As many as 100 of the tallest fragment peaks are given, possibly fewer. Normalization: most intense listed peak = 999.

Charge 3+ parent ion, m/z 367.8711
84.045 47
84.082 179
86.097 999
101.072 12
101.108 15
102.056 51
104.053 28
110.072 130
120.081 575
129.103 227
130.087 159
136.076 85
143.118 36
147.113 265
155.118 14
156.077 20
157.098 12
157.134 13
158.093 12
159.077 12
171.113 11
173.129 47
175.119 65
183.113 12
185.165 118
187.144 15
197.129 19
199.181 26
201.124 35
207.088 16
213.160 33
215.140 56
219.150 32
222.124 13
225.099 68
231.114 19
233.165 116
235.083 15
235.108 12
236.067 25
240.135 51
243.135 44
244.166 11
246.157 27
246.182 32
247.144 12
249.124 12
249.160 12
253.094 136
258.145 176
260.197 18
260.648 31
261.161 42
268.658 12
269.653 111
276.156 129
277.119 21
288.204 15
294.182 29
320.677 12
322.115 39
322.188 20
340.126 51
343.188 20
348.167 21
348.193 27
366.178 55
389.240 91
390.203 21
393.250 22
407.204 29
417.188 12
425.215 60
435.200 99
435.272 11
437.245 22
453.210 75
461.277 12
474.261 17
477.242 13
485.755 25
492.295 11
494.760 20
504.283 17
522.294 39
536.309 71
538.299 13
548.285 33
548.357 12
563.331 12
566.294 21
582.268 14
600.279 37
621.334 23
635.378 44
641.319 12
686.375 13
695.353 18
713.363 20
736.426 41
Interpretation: LDHSIFIEK
Confidence: 99%
Also possible: none
Formula: C51H80N12O15
Monoisotopic mass: 1100.5866 Da
Precursor mass error: +4.4 ppm
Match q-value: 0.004
Neutral mass: 1100.591 Da
Stretches of unproven order: none
Peak assignments: imm(L/I) 86.097, imm(F) 120.081, y1 147.113, y1-H2O 129.103, imm(K-NH3) 84.082, y2-H2O 258.145, y1-NH3 130.087, DH internal 253.094, imm(H) 110.072, y2 276.156, IF-CO internal 233.165, b4-H2O 435.200, y3 389.240, b4 453.210, y4 536.309, HS internal 225.099, a4 425.215, IE-CO internal 215.140, b3 366.178, imm(E) 102.056, DHS internal 340.126, imm(E-H2O) 84.045, IE internal 243.135, IF internal 261.161, y6 736.426, DHS-H2O internal 322.115, a2 201.124, b5-H2O 548.285, SIF internal 348.193, y8-H2O 2+ 485.755, y7 2+ 437.245, b3-H2O 348.167, b5 566.294, FIE internal 390.203, b6 713.363, y8 2+ 494.760, b6-H2O 695.353, HS-H2O internal 207.088, imm(K) 101.108, a5 538.299, y4 2+ 268.658, SIFI internal 461.277

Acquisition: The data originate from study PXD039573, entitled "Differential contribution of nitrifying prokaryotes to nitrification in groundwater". The sample: material: groundwater filter biomass (0.2 µm); setting: karstic carbonate rock aquifer groundwater; extract: phenol-chloroform protein extract, in-gel tryptic digest. Digestion protease: trypsin. Instrument and fragmentation method: Q Exactive HF, HCD.